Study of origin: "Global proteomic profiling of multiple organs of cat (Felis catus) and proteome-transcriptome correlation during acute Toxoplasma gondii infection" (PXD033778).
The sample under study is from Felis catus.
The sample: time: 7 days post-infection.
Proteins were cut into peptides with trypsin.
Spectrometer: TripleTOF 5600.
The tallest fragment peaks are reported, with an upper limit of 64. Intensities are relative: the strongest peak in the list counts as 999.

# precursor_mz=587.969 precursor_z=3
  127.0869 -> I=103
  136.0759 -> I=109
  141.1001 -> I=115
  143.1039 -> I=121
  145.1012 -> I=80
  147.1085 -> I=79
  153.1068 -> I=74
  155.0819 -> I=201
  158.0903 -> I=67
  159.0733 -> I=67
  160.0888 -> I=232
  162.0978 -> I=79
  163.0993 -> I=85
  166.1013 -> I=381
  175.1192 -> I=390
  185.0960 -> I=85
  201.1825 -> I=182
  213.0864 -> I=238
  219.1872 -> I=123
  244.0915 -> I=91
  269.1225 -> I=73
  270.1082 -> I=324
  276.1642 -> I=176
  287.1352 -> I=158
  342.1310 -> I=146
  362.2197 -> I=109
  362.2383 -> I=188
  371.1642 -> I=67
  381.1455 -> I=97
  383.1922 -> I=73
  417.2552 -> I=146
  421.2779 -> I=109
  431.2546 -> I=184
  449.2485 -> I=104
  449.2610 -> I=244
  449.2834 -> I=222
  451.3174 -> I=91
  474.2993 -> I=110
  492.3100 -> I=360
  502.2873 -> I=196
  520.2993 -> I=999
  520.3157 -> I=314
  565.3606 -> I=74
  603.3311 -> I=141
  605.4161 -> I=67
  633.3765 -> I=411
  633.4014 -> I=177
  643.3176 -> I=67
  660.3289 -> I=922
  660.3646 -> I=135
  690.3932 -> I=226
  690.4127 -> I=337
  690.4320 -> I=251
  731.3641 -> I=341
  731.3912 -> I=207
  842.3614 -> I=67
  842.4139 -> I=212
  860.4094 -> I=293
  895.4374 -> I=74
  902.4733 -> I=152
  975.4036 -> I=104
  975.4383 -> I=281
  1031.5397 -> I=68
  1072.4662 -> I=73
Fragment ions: 175.1192 -> y1+ +R | 660.3289 -> y6+ | 731.3641 -> y7+ +A | 860.4094 -> y8+ +E | 975.4383 -> y9+ +D | 362.2383 -> b1+ +[+304.2054]-G | 449.2610 -> b2+ +S | 520.2993 -> b3+ +A | 633.3765 -> b4+ +L | 690.4127 -> b5+ +G | 902.4733 -> b7+ +PD | 1031.5397 -> b8+ +E | 158.0903 -> y1-NH3+ | 287.1352 -> y2-NH3+ | 842.4139 -> y8-H2O+ | 431.2546 -> b2-H2O+ | 502.2873 -> b3-H2O+ | 421.2779 -> a2+ | 492.3100 -> a3+ | 127.0869 -> GP-CO internal | 155.0819 -> GP internal | 213.0864 -> PD internal | 244.0915 -> GGE internal | 270.1082 -> GPD internal | 342.1310 -> PDE internal | 383.1922 -> LGPD internal
Shortlist: {"[+304.2054]-GSALGPDEAGGELER": "99%"}
Chemical formula: C66[13C]7H120N21[15N]O28
Monoisotopic mass: 1760.8848 Da
Intensity explained: 59%
Bonds covered: 10 of 14
Order not shown by the fragments: G10-E14